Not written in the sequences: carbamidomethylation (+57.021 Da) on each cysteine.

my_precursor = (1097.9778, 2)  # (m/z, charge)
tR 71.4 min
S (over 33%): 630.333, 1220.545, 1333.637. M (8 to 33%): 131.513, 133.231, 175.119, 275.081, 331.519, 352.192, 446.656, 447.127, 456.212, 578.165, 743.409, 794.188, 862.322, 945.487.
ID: [Carbamyl]-ECNMGNLICDAMINNNLR
Confidence: 0.40
Precursor neutral mass: 2193.941 Da
Assigned peaks: {"175.119": "y1", "630.333": "y5", "743.409": "y6", "945.487": "y8", "1220.545": "y10", "1333.637": "y11", "447.127": "b3", "578.165": "b4", "862.322": "b7", "275.081": "internal-CN"}

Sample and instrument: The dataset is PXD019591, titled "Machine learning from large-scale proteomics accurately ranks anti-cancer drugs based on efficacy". Species: Homo sapiens. Sample conditions: material: cancer cell line. Proteins were digested with trypsin. Mass spectrometer used: Q Exactive Plus.